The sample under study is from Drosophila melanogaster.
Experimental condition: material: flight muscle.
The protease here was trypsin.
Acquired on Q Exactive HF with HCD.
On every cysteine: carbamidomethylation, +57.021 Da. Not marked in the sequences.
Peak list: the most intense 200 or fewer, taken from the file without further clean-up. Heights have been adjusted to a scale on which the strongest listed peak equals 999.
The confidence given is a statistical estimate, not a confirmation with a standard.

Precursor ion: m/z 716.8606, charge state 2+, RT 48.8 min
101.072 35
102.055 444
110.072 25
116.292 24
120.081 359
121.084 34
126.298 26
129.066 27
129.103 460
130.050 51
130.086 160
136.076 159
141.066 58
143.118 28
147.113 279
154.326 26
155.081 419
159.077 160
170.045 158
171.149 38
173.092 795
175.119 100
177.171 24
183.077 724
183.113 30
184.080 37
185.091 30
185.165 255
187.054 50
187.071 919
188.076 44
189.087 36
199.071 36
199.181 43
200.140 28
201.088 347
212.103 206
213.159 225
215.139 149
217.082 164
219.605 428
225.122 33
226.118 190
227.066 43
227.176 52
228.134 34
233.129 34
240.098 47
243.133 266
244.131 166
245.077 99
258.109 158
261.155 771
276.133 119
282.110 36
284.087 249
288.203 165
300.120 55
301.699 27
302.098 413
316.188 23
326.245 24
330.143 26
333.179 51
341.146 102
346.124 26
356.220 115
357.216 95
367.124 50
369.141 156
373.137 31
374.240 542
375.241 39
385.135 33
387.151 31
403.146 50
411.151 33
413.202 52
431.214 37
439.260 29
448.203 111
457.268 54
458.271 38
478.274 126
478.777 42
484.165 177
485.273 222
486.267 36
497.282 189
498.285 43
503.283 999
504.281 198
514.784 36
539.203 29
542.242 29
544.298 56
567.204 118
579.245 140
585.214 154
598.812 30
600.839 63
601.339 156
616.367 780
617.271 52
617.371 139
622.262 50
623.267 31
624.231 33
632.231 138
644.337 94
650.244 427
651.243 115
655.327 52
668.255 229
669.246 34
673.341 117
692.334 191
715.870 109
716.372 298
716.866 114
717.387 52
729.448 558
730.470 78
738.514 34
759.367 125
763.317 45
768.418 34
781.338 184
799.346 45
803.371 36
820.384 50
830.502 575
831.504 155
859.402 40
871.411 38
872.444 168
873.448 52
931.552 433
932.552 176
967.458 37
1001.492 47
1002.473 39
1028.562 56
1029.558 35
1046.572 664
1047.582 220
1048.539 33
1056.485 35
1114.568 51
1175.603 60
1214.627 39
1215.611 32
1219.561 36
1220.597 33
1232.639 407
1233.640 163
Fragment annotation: 147.113 y(1); 261.155 y(2); 374.240 y(3); 503.283 y(4); 616.367 y(5); 729.448 y(6); 830.502 y(7); 931.552 y(8); 1046.572 y(9); 1175.603 y(10); 1232.639 y(11); 201.088 b(2); 258.109 b(3); 387.151 b(4); 129.103 y(1)-H2O; 130.086 y(1)-NH3; 244.131 y(2)-NH3; 357.216 y(3)-NH3; 485.273 y(4)-H2O; 356.220 y(6)-H2O^2; 457.268 y(8)-H2O^2; 1028.562 y(9)-H2O; 514.784 y(9)-H2O^2; 1214.627 y(11)-H2O; 1215.611 y(11)-NH3; 183.077 b(2)-H2O; 240.098 b(3)-H2O; 369.141 b(4)-H2O; 484.165 b(5)-H2O; 585.214 b(6)-H2O; 799.346 b(8)-H2O; 102.055 a(1); 173.092 a(2); 716.866 parent^2; 101.072 internal-AG-CO; 129.066 internal-AG; 159.077 internal-GE-CO; 187.071 internal-GE; 189.087 internal-DT-CO; 199.071 internal-DT-H2O; 199.181 internal-LI-CO; 200.140 internal-LN-CO; 215.139 internal-TL; 217.082 internal-DT; 225.122 internal-IE-H2O; 227.066 internal-ED-H2O; 227.176 internal-LI; 228.134 internal-LN; 243.133 internal-IE; 245.077 internal-ED; 284.087 internal-GED-H2O; 302.098 internal-GED; 316.188 internal-TTL; 346.124 internal-EDT; 373.137 internal-AGED; 403.146 internal-GEDT; 431.214 internal-DTTL; 184.080 b(2)-H2O iso1; 188.076 internal-GE iso1; 375.241 y(3) iso1; 504.281 y(4) iso1; 617.371 y(5) iso1; 831.504 y(7) iso1; 932.552 y(8) iso1; 1029.558 y(9)-H2O iso1; 1047.582 y(9) iso1; 1233.640 y(11) iso1
Peptide: EAGEDTTLIELNK
Confidence: 0.99
Modifications: none; Monoisotopic mass: 1431.7093 Da; Error: -1.9 ppm; Matched intensity: 64%; Bond coverage: 11 of 12; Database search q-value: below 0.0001; Protein's organism: Drosophila melanogaster; Observed mass: 1431.707 Da; Residues whose order the peaks leave open: E1-A2